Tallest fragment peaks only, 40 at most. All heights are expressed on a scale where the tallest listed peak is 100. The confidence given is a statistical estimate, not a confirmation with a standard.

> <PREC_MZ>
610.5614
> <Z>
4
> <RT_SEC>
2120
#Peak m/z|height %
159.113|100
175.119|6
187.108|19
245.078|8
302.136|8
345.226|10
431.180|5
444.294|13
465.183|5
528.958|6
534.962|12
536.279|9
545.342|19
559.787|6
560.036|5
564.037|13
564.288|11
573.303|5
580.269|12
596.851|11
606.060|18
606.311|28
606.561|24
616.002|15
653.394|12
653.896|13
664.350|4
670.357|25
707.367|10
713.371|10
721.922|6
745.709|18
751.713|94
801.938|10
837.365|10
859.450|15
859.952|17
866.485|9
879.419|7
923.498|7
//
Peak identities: 175.12 (y1+ +R), 345.23 (y3+ +VA), 444.29 (y4+ +V), 545.34 (y5+ +T), 866.49 (y8+ +PSH), 596.85 (y11++ +ARV), 653.39 (y12++ +L), 721.92 (y13++ +H), 801.94 (y14++ +C(+57.02)), 534.96 (y14+++), 859.45 (y15++ +D), 573.30 (y15+++), 923.50 (y16++ +K), 616.00 (y16+++), 670.36 (y17+++ +Y), 713.37 (y18+++ +E), 751.71 (y19+++ +D), 564.04 (y19++++), 187.11 (b2+ +SV), 302.14 (b3+ +D), 431.18 (b4+ +E), 837.37 (b7+ +YKD), 879.42 (b15++), 159.11 (a2+), 606.06 (prec-H2O++++), 606.31 (prec-NH3++++), 245.08 (int. DE), 564.29 (y19++++ iso1), 606.56 (prec-NH3++++ iso1), 653.90 (y12++ iso1), 859.95 (y15++ iso1)
Leading candidate: SVDEYKDC(+57.02)HLARVPSHTVVAR
Estimated confidence: high
Other possibilities: none
Modified residues: carbamidomethylation on C8
Monoisotopic mass: 2438.2125 Da
Bonds covered: 15 of 20
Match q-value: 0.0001
Precursor neutral mass: 2438.216 Da

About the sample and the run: Sample origin: Macaca mulatta. Proteolysis: trypsin. The spectra come from Orbitrap Fusion Lumos, and fragmentation was by HCD.